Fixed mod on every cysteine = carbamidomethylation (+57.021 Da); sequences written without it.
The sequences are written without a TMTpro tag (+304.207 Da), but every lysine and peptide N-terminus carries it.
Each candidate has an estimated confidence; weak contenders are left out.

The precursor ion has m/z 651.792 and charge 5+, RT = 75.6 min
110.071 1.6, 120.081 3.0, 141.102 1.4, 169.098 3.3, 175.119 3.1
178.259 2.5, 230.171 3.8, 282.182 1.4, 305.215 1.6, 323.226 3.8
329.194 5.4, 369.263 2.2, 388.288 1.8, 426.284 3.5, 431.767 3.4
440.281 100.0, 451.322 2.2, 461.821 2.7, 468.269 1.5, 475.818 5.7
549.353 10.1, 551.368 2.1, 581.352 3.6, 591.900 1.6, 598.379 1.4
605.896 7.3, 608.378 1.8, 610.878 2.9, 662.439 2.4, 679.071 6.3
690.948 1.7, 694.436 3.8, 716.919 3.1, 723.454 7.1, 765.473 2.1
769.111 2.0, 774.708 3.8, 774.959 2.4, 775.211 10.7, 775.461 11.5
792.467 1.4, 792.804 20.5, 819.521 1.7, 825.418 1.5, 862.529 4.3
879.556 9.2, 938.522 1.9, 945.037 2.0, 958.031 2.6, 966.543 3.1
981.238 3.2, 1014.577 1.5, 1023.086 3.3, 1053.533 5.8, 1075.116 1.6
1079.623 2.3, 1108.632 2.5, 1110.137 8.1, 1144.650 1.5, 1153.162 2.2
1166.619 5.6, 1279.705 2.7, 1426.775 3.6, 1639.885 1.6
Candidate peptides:
- KNVFIIGATNRPDIIDPAILRPGR (0.99)
Elemental formula: C135[13C]14H250N38[15N]4O38 | Theoretical neutral mass: 3253.9272 Da | Explained intensity: 71% | Bonds covered: 13 of 23 | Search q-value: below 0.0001 | Protein's organism: Mus musculus
Peak annotations:
imm. F 120.08
PA-CO internal 141.10
PA internal 169.10
y1 175.12
PAI internal 282.18
intact tag 305.22
y3 329.19
b1 2+ 369.26
b2 2+ 426.28
y8-NH3 2+ 431.77
y8 2+ 440.28
y4-NH3 468.27
b3 2+ 475.82
b4 2+ 549.35
PAILR internal 551.37
y5-NH3 581.35
y5 598.38
b5 2+ 605.90
b11 3+ 608.38
y11 2+ 610.88
b6 2+ 662.44
b13 3+ 679.07
b7 2+ 690.95
y6-NH3 694.44
y13 2+ 716.92
y7-NH3 765.47
y21 3+ 769.11
b16 3+ 792.80
y8-NH3 862.53
y8 879.56
y18-NH3 2+ 958.03
y18 2+ 966.54
y19-NH3 2+ 1014.58
y19 2+ 1023.09
y20 2+ 1079.62
y21-NH3 2+ 1144.65
y21 2+ 1153.16

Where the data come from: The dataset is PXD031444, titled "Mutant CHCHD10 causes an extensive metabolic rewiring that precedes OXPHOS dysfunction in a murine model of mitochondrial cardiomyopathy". The analysed material came from Mus musculus. Sample details: material: heart. Cleaved with trypsin. Acquisition: HCD on Orbitrap Fusion Lumos.